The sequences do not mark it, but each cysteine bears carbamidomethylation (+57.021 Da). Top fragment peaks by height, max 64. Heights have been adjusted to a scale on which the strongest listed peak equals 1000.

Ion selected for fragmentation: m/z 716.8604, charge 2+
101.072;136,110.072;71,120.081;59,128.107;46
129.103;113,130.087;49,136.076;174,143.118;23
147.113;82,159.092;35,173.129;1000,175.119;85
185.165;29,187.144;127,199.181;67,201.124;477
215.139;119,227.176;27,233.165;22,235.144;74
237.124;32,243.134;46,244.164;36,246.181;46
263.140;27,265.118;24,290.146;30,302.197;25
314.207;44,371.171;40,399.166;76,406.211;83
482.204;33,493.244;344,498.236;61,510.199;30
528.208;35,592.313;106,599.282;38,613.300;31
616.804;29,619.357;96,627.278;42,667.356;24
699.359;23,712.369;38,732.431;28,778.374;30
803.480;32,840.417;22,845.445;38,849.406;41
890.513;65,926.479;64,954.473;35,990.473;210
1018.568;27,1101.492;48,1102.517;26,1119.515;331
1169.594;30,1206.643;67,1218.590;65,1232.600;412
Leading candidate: TVLEN(-17.03)GPFVSCVK
Assignment confidence: 70%
Next best: -
Precursor neutral mass: 1431.706 Da
Fragment matches:
147.113	y1
246.181	y2
406.211	y3
493.244	y4
592.313	y5
990.473	y9
1119.515	y10
1232.600	y11
616.804	y11++
201.124	b2
314.207	b3
129.103	y1-H2O
130.087	y1-NH3
173.129	a2
215.139	internal LE-CO
243.134	internal LE
399.166	internal N(-17.03)GPF
120.081	imm F

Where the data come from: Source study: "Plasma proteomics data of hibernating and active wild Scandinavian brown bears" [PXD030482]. Biological source: Ursus arctos arctos. Plasma proteomics of wild subadult Scandinavian brown bears sampled during hibernation (winter) and in the active state (summer). Paired winter and summer samples from the same bears allow identification of proteins linked to hibernation physiology. The sample: material: blood plasma (EDTA); extract: 50K MWCO filter permeate. Proteins were cut into peptides with trypsin. Instrument: Q Exactive HF; fragmentation: HCD.